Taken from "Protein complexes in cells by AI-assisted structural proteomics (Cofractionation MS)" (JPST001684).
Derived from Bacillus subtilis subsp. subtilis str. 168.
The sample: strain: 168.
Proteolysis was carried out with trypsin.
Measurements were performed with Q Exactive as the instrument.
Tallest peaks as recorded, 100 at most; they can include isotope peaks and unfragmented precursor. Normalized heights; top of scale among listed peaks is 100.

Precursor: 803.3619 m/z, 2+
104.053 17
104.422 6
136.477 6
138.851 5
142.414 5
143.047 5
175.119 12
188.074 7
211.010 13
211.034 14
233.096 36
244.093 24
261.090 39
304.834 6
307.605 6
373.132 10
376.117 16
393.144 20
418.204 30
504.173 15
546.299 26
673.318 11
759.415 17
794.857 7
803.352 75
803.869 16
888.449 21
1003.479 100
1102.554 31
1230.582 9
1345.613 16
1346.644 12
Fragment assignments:
- 175.119: y1 +R
- 418.204: y3 +NE
- 546.299: y4 +K
- 759.415: y6 +NV
- 888.449: y7 +E
- 1003.479: y8 +D
- 1102.554: y9 +V
- 673.318: y11++ +DQ
- 261.090: b2 +ME
- 376.117: b3 +D
- 504.173: b4 +Q
- 233.096: a2
- 244.093: DQ internal
- 373.132: EDQ internal
- 104.053: imm(M)
First choice: MEDQVDENVKNER
Confidence in the match: almost certain
Monoisotopic mass: 1604.7100 Da
Mass error: -0.5 ppm
Intensity explained: 64%
Order not fixed by the main ion series: M1-E2, N8-V9, N11-E12